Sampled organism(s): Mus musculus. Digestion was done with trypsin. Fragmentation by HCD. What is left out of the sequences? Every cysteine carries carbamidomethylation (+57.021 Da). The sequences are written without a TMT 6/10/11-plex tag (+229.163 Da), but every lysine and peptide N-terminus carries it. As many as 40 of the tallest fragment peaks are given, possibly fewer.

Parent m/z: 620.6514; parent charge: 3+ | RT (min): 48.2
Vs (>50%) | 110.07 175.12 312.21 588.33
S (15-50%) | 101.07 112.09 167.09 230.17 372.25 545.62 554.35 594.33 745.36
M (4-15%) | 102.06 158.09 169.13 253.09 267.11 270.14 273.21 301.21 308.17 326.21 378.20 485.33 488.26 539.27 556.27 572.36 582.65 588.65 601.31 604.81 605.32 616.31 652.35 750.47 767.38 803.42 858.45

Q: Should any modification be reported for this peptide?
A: Reportable modification: yes; phosphorylation on S4.

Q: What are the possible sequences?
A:
* AALS(ph)PVQEHETGRR, probability 99%

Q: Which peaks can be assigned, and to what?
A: 101.07 immonium Q, 102.06 immonium E, 110.07 immonium H, 112.09 immonium R-NH3, 158.09 y1-NH3, 175.12 y1, 230.17 tag ion, 273.21 a1, 301.21 b1, 372.25 b2, 378.20 y6²⁺, 485.33 b3, 554.35 b4-H3PO4, 601.31 y5-NH3, 604.81 y10²⁺, 750.47 b6-H3PO4

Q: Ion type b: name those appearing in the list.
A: b1, b2 and b3.

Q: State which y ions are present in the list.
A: y1, y6 and y10.

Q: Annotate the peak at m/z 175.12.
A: It is y1 at m/z 175.12: the last residue (R), charge 1+.

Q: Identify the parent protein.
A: Microtubule-associated serine/threonine-protein kinase 1 (Mast1, Q9R1L5), residues 1411 to 1424.